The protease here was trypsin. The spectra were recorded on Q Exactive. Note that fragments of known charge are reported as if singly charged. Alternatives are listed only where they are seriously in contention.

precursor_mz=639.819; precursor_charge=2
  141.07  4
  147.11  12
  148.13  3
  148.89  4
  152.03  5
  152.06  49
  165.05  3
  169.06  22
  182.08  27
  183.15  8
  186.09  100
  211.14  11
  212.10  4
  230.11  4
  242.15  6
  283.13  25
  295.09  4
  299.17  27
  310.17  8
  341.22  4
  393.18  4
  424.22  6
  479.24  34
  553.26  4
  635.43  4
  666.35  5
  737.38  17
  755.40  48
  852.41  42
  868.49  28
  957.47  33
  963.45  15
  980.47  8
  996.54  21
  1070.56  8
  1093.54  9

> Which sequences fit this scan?
GQLQDALENYK - 0.99

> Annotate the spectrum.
{"147.11": "y(1)", "169.06": "b(2)-NH3", "186.09": "b(2)", "242.15": "QL internal", "299.17": "b(3)", "310.17": "y(2)", "424.22": "y(3)", "553.26": "y(4)", "666.35": "y(5)", "737.38": "y(6)", "852.41": "y(7)", "963.45": "y(8)-NH3", "980.47": "y(8)", "1093.54": "y(9)"}

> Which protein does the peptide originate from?
UDP-N-acetylglucosamine--peptide N-acetylglucosaminyltransferase (ogt-1, O18158), residues 207 to 217.

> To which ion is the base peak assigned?
m/z 186.09 represents b(2), namely the first 2 residues (GQ), charge 1+.

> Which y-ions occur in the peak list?
y1, y2, y3, y4, y5, y6, y7, y8 and y9.

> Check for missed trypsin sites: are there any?
None were missed.